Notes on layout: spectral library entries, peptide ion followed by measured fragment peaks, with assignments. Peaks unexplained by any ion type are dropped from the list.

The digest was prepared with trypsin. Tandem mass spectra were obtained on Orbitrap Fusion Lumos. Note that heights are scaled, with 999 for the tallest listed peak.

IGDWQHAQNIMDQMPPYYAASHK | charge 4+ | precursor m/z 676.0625
1033.508;999 <y9>
1050.471;459 <b9>
1163.554;307 <b10>
1135.557;160 <a10>
1015.498;132 <y9-H2O>
936.460;111 <y8>
104.053;103 <immonium M>
839.407;93 <y7>
705.318;85 <b12^2>
375.132;78 <MDQ internal>
513.278;57 <y5>
1022.478;54 <a9>
808.370;53 <b7>
244.091;53 <DQ internal>
101.071;52 <immonium Q>
1146.540;50 <b10-NH3>
918.442;48 <y8-H2O>
938.426;40 <y16-H2O^2>
442.242;39 <y4>
1537.687;39 <b13>
663.314;35 <PPYYAA internal>
947.433;34 <y16^2>
110.071;34 <immonium H>
1294.594;34 <b11>
737.339;33 <b6>
136.076;32 <immonium Y>
247.075;31 <MD internal>
Estimated confidence: 99%